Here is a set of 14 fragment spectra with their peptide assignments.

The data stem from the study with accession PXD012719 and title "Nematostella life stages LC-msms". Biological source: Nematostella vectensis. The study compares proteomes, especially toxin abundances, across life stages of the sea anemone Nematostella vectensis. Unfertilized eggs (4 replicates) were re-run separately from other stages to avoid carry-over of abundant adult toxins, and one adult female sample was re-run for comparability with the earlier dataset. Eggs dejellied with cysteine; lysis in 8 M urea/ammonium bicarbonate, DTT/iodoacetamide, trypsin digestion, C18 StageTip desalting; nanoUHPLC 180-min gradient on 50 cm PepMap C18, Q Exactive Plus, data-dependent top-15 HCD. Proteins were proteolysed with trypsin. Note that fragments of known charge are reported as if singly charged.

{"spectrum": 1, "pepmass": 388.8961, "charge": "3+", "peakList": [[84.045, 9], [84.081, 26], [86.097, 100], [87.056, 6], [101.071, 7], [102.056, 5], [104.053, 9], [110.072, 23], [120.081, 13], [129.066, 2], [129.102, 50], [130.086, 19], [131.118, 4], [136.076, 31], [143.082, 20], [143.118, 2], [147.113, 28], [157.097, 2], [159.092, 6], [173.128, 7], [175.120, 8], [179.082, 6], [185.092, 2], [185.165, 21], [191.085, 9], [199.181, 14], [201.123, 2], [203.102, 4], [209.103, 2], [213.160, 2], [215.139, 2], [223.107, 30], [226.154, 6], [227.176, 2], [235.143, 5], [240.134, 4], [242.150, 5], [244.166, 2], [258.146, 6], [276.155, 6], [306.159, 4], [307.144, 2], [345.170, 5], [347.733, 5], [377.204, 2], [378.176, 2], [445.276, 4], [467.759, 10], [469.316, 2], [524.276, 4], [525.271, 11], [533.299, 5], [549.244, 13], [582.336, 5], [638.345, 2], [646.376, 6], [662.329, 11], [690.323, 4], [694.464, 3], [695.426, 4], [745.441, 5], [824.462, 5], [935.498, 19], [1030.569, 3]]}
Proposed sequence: VLQELHQAVK
Match confidence: very strong, 99%
Intensity explained: 53% | Bonds covered: 6 of 9 | Neutral mass: 1163.666 Da
Marked peaks: [(147.113, "y1 +K"), (445.276, "y4 +QAV"), (582.336, "y5 +H"), (695.426, "y6 +L"), (824.462, "y7 +E"), (213.160, "b2 +VL"), (129.102, "y1-H2O"), (130.086, "y1-NH3"), (935.498, "y8-NH3"), (467.759, "y8-H2O(2+)"), (185.165, "a2"), (84.045, "E-H2O immonium"), (84.081, "K-NH3 immonium"), (86.097, "L/I immonium"), (101.071, "Q immonium"), (102.056, "E immonium"), (110.072, "H immonium")]

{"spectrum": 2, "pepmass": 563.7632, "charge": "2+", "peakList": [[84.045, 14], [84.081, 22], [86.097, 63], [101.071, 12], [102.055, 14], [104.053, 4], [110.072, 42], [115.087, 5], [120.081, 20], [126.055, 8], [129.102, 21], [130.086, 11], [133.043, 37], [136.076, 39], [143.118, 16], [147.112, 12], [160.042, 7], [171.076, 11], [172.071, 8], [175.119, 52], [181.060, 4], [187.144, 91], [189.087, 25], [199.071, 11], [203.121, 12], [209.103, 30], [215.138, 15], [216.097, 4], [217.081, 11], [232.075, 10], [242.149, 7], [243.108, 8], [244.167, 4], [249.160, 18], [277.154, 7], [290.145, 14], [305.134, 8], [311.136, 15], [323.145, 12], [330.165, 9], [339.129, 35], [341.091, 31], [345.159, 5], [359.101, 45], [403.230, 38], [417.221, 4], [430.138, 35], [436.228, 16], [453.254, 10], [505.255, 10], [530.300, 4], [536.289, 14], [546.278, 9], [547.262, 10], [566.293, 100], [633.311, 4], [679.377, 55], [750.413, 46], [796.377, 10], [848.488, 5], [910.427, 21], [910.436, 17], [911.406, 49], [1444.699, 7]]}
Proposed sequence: ESC[+57.0215]ALYLDR
Match confidence: very strong, 99%
Intensity explained: 50% | Bonds covered: 7 of 8 | Neutral mass: 1125.512 Da
Marked peaks: [(175.119, "y1 +R"), (290.145, "y2 +D"), (403.230, "y3 +L"), (566.293, "y4 +Y"), (679.377, "y5 +L"), (750.413, "y6 +A"), (910.436, "y7 +C[+57.0215]"), (217.081, "b2 +ES"), (199.071, "b2-H2O"), (359.101, "b3-H2O"), (430.138, "b4-H2O"), (102.055, "a1"), (189.087, "a2"), (232.075, "internal-C[+57.0215]A"), (249.160, "internal-LY-CO"), (277.154, "internal-LY"), (345.159, "internal-C[+57.0215]AL"), (84.045, "E-H2O immonium"), (86.097, "L/I immonium"), (133.043, "C(cam) immonium"), (136.076, "Y immonium")]

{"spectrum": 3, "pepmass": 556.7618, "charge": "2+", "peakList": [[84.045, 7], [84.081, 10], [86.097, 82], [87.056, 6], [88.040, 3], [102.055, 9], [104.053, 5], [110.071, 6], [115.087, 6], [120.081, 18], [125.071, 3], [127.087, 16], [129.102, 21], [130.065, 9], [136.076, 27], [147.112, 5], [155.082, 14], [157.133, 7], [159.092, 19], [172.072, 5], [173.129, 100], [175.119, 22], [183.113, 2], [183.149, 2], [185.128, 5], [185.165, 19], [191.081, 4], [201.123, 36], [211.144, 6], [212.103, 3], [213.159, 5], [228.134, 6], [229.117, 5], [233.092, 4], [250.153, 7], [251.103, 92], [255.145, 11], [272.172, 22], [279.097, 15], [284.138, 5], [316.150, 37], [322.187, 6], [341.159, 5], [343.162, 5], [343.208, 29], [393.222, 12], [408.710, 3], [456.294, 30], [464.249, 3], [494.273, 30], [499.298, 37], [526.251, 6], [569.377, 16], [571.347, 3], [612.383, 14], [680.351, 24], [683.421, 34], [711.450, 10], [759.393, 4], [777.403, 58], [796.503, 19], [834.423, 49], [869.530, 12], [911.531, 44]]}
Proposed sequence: DYGPWTAFR
Match confidence: very strong, 99%
Intensity explained: 34% | Bonds covered: 7 of 8 | Neutral mass: 1111.509 Da
Marked peaks: [(175.119, "y1 +R"), (322.187, "y2 +F"), (393.222, "y3 +A"), (494.273, "y4 +T"), (680.351, "y5 +W"), (777.403, "y6 +P"), (834.423, "y7 +G"), (279.097, "b2 +DY"), (759.393, "y6-H2O"), (408.710, "y7-H2O(2+)"), (88.040, "a1"), (251.103, "a2"), (341.159, "internal-GPW"), (120.081, "F immonium"), (136.076, "Y immonium"), (159.092, "W immonium")]

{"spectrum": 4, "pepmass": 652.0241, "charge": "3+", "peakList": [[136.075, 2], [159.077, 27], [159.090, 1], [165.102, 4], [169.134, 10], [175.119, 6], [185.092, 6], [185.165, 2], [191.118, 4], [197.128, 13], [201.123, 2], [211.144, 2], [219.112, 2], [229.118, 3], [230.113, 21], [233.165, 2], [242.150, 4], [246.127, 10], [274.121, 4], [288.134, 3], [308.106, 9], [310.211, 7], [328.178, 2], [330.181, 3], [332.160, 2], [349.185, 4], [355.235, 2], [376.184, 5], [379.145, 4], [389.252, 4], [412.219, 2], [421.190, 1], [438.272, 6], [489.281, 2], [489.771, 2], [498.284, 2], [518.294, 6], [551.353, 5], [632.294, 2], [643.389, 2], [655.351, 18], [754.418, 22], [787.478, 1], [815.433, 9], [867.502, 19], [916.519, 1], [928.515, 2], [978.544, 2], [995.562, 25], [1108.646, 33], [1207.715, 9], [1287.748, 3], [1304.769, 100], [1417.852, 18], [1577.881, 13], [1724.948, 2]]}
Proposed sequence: TGAFC[+57.0215]LPVIQIVHETIR
Match confidence: very strong, 99%
Intensity explained: 88% | Bonds covered: 14 of 16 | Neutral mass: 1953.050 Da
Marked peaks: [(175.119, "y1 +R"), (389.252, "y3 +TI"), (518.294, "y4 +E"), (655.351, "y5 +H"), (328.178, "y5(2+)"), (754.418, "y6 +V"), (867.502, "y7 +I"), (995.562, "y8 +Q"), (498.284, "y8(2+)"), (1108.646, "y9 +I"), (1207.715, "y10 +V"), (1304.769, "y11 +P"), (1417.852, "y12 +L"), (1577.881, "y13 +C[+57.0215]"), (1724.948, "y14 +F"), (159.077, "b2 +TG"), (230.113, "b3 +A"), (978.544, "y8-NH3"), (489.281, "y8-H2O(2+)"), (489.771, "y8-NH3(2+)"), (1287.748, "y11-NH3"), (169.134, "internal-PV-CO"), (191.118, "internal-AF-CO"), (197.128, "internal-PV"), (211.144, "internal-LP"), (219.112, "internal-AF"), (242.150, "internal-IQ"), (246.127, "internal-C[+57.0215]L-CO"), (274.121, "internal-C[+57.0215]L"), (308.106, "internal-FC[+57.0215]"), (310.211, "internal-LPV"), (355.235, "internal-IQI"), (379.145, "internal-AFC[+57.0215]"), (421.190, "internal-FC[+57.0215]L"), (438.272, "internal-PVIQ"), (551.353, "internal-PVIQI")]

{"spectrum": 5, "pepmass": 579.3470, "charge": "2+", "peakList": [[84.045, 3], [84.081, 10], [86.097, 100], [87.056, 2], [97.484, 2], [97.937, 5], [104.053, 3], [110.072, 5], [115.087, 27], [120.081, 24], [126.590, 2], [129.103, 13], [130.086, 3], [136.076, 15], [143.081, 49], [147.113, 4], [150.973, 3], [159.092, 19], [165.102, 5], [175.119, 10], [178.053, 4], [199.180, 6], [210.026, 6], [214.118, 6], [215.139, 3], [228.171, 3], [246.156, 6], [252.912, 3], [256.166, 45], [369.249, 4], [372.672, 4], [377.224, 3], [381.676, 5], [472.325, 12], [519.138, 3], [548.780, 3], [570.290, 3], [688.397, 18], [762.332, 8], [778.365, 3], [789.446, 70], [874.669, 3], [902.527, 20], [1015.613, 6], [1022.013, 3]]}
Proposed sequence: AALLDPSKKSK
Match confidence: strong, 90%
Intensity explained: 66% | Bonds covered: 4 of 10 | Neutral mass: 1156.679 Da
Marked peaks: [(147.113, "y1 +K"), (789.446, "y7"), (902.527, "y8 +L"), (1015.613, "y9 +L"), (143.081, "b2 +AA"), (256.166, "b3 +L"), (369.249, "b4 +L"), (129.103, "y1-H2O"), (130.086, "y1-NH3"), (472.325, "y4-H2O"), (115.087, "a2"), (228.171, "a3"), (84.081, "K-NH3 immonium"), (86.097, "L/I immonium")]

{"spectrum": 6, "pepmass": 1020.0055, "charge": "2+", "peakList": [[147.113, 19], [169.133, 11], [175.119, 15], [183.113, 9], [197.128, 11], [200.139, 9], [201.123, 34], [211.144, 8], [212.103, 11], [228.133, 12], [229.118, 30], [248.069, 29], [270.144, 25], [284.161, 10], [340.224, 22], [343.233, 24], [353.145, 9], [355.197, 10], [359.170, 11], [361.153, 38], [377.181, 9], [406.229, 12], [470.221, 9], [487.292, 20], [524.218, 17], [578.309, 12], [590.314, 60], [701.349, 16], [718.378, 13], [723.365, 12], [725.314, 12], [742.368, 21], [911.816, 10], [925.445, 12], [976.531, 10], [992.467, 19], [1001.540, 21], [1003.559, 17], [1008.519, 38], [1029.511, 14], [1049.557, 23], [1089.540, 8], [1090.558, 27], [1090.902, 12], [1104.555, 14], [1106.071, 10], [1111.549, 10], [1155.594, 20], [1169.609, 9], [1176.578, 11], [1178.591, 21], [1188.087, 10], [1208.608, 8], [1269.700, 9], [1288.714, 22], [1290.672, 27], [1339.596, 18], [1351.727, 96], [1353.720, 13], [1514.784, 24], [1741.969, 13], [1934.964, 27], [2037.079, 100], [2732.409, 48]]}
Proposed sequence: VTTMDAELEFAIQPSTTGK
Match confidence: strong, 90%
Intensity explained: 15% | Bonds covered: 6 of 18 | Neutral mass: 2037.996 Da
Marked peaks: [(147.113, "y1 +K"), (406.229, "y4 +TTG"), (590.314, "y6 +PS"), (718.378, "y7 +Q"), (1049.557, "y10 +FAI"), (201.123, "b2 +VT"), (701.349, "y7-NH3"), (183.113, "b2-H2O"), (284.161, "b3-H2O")]

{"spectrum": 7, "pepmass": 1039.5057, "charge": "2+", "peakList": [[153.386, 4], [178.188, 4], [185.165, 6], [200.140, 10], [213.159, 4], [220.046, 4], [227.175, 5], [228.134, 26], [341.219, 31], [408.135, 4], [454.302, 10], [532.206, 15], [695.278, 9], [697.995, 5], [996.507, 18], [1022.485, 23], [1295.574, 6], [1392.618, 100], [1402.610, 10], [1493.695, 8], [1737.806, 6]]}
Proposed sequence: NIILMTPPPIC[+57.0215]EEMYEK
Match confidence: strong, 90%
Intensity explained: 68% | Bonds covered: 5 of 16 | Neutral mass: 2076.997 Da
Marked peaks: [(1295.574, "y10"), (1392.618, "y11 +P"), (1737.806, "y14 +LMT"), (228.134, "b2 +NI"), (341.219, "b3 +I"), (454.302, "b4 +L"), (200.140, "a2"), (227.175, "internal-II"), (532.206, "internal-IC[+57.0215]EE")]

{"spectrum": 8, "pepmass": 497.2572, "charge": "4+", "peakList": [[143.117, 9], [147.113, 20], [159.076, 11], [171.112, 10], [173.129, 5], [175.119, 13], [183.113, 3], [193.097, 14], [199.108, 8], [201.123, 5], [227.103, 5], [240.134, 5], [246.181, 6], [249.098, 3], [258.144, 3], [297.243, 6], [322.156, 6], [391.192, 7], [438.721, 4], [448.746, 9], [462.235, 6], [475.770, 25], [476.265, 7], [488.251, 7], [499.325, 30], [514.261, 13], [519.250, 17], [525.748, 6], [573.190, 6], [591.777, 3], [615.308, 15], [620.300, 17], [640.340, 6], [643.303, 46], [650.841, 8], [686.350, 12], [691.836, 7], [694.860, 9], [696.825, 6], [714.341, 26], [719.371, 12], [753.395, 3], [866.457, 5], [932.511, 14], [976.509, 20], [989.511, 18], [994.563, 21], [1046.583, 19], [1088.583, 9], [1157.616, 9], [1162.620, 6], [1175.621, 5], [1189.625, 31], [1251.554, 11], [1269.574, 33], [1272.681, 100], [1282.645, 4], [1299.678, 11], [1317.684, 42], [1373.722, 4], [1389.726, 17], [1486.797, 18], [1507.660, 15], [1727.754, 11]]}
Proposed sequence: IRDEEAPESQQDKTIVK
Match confidence: strong, 90%
Intensity explained: 32% | Bonds covered: 7 of 16 | Neutral mass: 1985.000 Da
Marked peaks: [(147.113, "y1 +K"), (246.181, "y2 +V"), (1046.583, "y9"), (1175.621, "y10 +E"), (1272.681, "y11 +P"), (514.261, "b4"), (643.303, "b5 +E"), (322.156, "b5(2+)"), (714.341, "b6 +A"), (1157.616, "y10-H2O"), (615.308, "a5"), (686.350, "a6")]

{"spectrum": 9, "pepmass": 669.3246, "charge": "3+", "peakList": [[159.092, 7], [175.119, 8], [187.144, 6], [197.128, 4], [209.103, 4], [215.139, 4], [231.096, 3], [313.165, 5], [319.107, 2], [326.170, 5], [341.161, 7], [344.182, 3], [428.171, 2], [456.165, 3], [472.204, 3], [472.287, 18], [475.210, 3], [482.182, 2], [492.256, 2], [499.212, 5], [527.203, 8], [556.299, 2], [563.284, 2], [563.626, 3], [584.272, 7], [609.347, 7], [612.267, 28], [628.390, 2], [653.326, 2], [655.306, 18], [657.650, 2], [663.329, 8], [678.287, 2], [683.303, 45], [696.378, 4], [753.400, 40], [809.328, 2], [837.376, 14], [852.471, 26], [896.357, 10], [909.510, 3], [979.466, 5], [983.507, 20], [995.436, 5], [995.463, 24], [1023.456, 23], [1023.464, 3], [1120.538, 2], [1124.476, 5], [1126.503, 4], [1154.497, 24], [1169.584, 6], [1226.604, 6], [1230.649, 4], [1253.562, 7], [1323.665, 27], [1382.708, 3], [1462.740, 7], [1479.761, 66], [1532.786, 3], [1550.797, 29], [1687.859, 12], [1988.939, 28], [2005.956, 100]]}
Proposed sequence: RC[+57.0215]GTHAPGWMVGSHPSLR
Match confidence: very strong, 99%
Intensity explained: 67% | Bonds covered: 12 of 17 | Neutral mass: 2004.952 Da
Marked peaks: [(175.119, "y1 +R"), (472.287, "y4 +PSL"), (609.347, "y5 +H"), (696.378, "y6 +S"), (753.400, "y7 +G"), (852.471, "y8 +V"), (983.507, "y9 +M"), (492.256, "y9(2+)"), (1169.584, "y10 +W"), (1226.604, "y11 +G"), (1323.665, "y12 +P"), (475.210, "b4"), (612.267, "b5 +H"), (683.303, "b6 +A"), (837.376, "b8 +PG"), (1023.456, "b9 +W"), (1154.497, "b10 +M"), (1253.562, "b11 +V"), (653.326, "y12-H2O(2+)"), (584.272, "a5"), (655.306, "a6"), (995.463, "a9"), (1126.503, "a10"), (663.329, "precursor-H2O(3+)"), (2005.956, "precursor"), (209.103, "internal-HA"), (319.107, "internal-C[+57.0215]GT"), (341.161, "internal-PGW"), (456.165, "internal-C[+57.0215]GTH"), (472.204, "internal-PGWM"), (159.092, "W immonium")]

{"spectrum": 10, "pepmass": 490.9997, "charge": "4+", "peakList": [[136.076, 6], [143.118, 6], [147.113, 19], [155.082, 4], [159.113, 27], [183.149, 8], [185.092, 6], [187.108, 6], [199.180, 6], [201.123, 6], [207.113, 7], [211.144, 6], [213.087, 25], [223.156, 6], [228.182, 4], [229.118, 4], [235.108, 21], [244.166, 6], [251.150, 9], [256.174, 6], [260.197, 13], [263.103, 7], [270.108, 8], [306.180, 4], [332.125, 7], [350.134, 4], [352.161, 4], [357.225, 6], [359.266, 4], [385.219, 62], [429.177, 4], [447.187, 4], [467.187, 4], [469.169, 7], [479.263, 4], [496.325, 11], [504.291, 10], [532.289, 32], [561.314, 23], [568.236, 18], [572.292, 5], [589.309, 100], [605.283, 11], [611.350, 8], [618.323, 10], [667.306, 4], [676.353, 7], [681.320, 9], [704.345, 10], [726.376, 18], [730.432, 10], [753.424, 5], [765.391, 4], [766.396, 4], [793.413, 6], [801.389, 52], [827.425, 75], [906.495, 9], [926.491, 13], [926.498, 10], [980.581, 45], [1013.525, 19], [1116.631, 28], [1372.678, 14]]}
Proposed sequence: RVEFGPDFSVTDDHVIK
Match confidence: very strong, 99%
Intensity explained: 72% | Bonds covered: 14 of 16 | Neutral mass: 1959.970 Da
Marked peaks: [(147.113, "y1 +K"), (260.197, "y2 +I"), (359.266, "y3 +V"), (496.325, "y4 +H"), (611.350, "y5 +D"), (306.180, "y5(2+)"), (726.376, "y6 +D"), (827.425, "y7 +T"), (926.491, "y8 +V"), (1013.525, "y9 +S"), (1372.678, "y12 +PDF"), (256.174, "b2 +RV"), (385.219, "b3 +E"), (532.289, "b4 +F"), (589.309, "b5 +G"), (801.389, "b7 +PD"), (667.306, "b12-NH3(2+)"), (228.182, "a2"), (357.225, "a3"), (504.291, "a4"), (561.314, "a5"), (155.082, "internal-GP"), (159.113, "internal-SV-CO"), (185.092, "internal-PD-CO"), (187.108, "internal-SV"), (201.123, "internal-VT"), (207.113, "internal-FS-CO"), (213.087, "internal-PD"), (229.118, "internal-VE"), (235.108, "internal-FS"), (263.103, "internal-DF"), (270.108, "internal-GPD"), (332.125, "internal-DFS-H2O"), (350.134, "internal-DFS"), (352.161, "internal-DHV"), (447.187, "internal-PDFS"), (467.187, "internal-DDHV"), (469.169, "internal-TDDH")]

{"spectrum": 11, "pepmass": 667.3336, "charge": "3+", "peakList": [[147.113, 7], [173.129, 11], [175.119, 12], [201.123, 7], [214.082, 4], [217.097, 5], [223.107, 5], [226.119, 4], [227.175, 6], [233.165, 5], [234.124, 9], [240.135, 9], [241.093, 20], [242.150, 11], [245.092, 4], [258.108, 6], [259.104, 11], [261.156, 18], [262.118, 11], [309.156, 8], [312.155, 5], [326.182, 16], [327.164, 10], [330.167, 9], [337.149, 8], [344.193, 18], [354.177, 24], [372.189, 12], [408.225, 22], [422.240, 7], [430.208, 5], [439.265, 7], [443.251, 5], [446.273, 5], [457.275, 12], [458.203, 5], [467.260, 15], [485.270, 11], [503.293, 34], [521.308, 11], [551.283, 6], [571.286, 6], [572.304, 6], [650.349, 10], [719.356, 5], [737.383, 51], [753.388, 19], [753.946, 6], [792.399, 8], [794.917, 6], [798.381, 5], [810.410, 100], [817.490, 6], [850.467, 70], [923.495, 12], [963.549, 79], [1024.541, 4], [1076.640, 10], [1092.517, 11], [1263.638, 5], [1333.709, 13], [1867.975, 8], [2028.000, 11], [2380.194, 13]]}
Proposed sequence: FNGGVLMAADTLGSYGSLAR
Match confidence: strong, 90%
Intensity explained: 29% | Bonds covered: 9 of 19 | Neutral mass: 1998.979 Da
Marked peaks: [(175.119, "y1 +R"), (446.273, "y4 +SLA"), (503.293, "y5 +G"), (753.388, "y7 +SY"), (810.410, "y8 +G"), (923.495, "y9 +L"), (1024.541, "y10 +T"), (262.118, "b2 +FN"), (719.356, "b7"), (792.399, "y8-H2O"), (1263.638, "y13-H2O"), (245.092, "b2-NH3"), (458.203, "b5-NH3"), (571.286, "b6-NH3"), (234.124, "a2"), (258.108, "internal-AAD"), (312.155, "internal-DTL-H2O"), (330.167, "internal-DTL")]

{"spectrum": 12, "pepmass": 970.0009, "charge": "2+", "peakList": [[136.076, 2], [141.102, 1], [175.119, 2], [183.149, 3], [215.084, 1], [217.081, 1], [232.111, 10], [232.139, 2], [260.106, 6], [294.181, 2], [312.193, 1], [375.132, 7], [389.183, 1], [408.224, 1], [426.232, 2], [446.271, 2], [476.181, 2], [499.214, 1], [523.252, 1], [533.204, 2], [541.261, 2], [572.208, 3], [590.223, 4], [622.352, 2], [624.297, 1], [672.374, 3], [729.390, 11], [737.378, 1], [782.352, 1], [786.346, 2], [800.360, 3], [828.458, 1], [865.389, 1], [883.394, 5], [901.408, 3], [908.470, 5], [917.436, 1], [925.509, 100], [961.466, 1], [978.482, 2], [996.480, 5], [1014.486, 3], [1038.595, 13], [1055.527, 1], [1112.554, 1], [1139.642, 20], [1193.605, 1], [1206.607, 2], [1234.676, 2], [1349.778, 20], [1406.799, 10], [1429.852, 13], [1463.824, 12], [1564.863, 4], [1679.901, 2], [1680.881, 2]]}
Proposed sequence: C[+57.0215]VDTGGPITIPVGPETLGR
Match confidence: very strong, 99%
Intensity explained: 83% | Bonds covered: 14 of 18 | Neutral mass: 1937.987 Da
Marked peaks: [(175.119, "y1 +R"), (232.139, "y2 +G"), (446.271, "y4 +TL"), (672.374, "y6 +PE"), (729.390, "y7 +G"), (828.458, "y8 +V"), (925.509, "y9 +P"), (1038.595, "y10 +I"), (1139.642, "y11 +T"), (1349.778, "y13 +PI"), (1406.799, "y14 +G"), (1463.824, "y15 +G"), (1564.863, "y16 +T"), (1679.901, "y17 +D"), (260.106, "b2 +C[+57.0215]V"), (375.132, "b3 +D"), (476.181, "b4 +T"), (533.204, "b5 +G"), (590.223, "b6 +G"), (800.360, "b8 +PI"), (901.408, "b9 +T"), (1014.486, "b10 +I"), (572.208, "b6-H2O"), (782.352, "b8-H2O"), (883.394, "b9-H2O"), (996.480, "b10-H2O"), (232.111, "a2"), (217.081, "internal-DT"), (294.181, "internal-PIT-H2O"), (312.193, "internal-PIT")]

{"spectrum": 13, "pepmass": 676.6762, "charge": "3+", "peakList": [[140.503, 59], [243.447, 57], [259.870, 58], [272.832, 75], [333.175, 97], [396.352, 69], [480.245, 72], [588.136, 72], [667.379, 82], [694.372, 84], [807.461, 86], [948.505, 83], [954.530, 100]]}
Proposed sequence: ESPGPINFTMFLTLFGEK
Match confidence: strong, 90%
Intensity explained: 44% | Bonds covered: 5 of 17 | Neutral mass: 2027.007 Da
Marked peaks: [(333.175, "y3 +GEK"), (480.245, "y4 +F"), (694.372, "y6 +TL"), (807.461, "y7 +L"), (954.530, "y8 +F")]

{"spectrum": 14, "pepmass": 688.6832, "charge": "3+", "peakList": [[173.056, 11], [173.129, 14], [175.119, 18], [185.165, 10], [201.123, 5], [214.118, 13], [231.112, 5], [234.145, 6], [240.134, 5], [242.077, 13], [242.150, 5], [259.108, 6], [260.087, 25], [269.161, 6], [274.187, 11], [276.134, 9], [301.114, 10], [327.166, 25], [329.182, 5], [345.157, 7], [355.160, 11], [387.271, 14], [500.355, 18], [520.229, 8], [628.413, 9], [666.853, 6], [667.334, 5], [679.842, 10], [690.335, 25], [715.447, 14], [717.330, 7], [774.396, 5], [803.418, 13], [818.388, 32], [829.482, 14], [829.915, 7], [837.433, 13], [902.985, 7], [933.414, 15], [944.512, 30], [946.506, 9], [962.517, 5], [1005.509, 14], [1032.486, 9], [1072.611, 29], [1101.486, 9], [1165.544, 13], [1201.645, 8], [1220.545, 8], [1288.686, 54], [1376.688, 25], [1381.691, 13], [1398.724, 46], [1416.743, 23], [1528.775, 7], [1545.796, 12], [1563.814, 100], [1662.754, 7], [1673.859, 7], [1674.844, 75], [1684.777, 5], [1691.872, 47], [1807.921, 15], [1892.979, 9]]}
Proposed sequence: GDSLQFQSEKDNSQLIVR
Match confidence: very strong, 99%
Intensity explained: 64% | Bonds covered: 16 of 17 | Neutral mass: 2063.028 Da
Marked peaks: [(175.119, "y1 +R"), (274.187, "y2 +V"), (387.271, "y3 +I"), (500.355, "y4 +L"), (628.413, "y5 +Q"), (715.447, "y6 +S"), (829.482, "y7 +N"), (944.512, "y8 +D"), (1072.611, "y9 +K"), (1201.645, "y10 +E"), (1288.686, "y11 +S"), (1416.743, "y12 +Q"), (1563.814, "y13 +F"), (1691.872, "y14 +Q"), (902.985, "y15(2+) +L"), (946.506, "y16(2+) +S"), (173.056, "b2 +GD"), (260.087, "b3 +S"), (1398.724, "y12-H2O"), (1545.796, "y13-H2O"), (1673.859, "y14-H2O"), (1674.844, "y14-NH3"), (837.433, "y14-H2O(2+)"), (242.077, "b3-H2O"), (355.160, "b4-H2O"), (173.129, "internal-SL-CO"), (201.123, "internal-SL"), (242.150, "internal-LQ"), (276.134, "internal-QF"), (329.182, "internal-SLQ")]